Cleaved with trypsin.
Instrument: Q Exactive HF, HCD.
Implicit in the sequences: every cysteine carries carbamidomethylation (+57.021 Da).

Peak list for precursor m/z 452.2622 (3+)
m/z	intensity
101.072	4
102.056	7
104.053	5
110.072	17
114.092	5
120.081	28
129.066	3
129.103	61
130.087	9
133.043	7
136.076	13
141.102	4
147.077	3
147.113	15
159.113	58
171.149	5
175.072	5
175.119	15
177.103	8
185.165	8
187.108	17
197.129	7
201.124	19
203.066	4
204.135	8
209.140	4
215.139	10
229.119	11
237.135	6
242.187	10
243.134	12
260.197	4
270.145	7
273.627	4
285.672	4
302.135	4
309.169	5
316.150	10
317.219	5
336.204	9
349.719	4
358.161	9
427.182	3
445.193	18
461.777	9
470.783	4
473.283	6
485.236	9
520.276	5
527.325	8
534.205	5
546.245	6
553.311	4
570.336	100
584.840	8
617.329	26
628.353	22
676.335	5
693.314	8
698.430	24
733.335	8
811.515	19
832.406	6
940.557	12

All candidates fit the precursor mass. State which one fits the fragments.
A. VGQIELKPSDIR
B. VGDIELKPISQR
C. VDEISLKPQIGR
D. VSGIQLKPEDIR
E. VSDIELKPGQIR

Option E.

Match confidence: confident, 99%
Interpreted peaks:
| m/z | ion |
|---|---|
| 175.119 | y1 +R |
| 473.283 | y4 +GQI |
| 570.336 | y5 +P |
| 285.672 | y5^2+ |
| 698.430 | y6 +K |
| 349.719 | y6^2+ |
| 811.515 | y7 +L |
| 940.557 | y8 +E |
| 470.783 | y8^2+ |
| 527.325 | y9^2+ +I |
| 584.840 | y10^2+ +D |
| 628.353 | y11^2+ +S |
| 187.108 | b2 +VS |
| 302.135 | b3 +D |
| 553.311 | y5-NH3 |
| 461.777 | y8-H2O^2+ |
| 159.113 | a2 |
| 175.072 | int SD-CO |
| 201.124 | int DI-CO |
| 203.066 | int SD |
| 215.139 | int IE-CO |
| 229.119 | int DI |
| 242.187 | int LK |
| 243.134 | int IE |
| 316.150 | int SDI |
| 358.161 | int DIE |
| 445.193 | int SDIE |
| 101.072 | Q immonium |
| 102.056 | E immonium |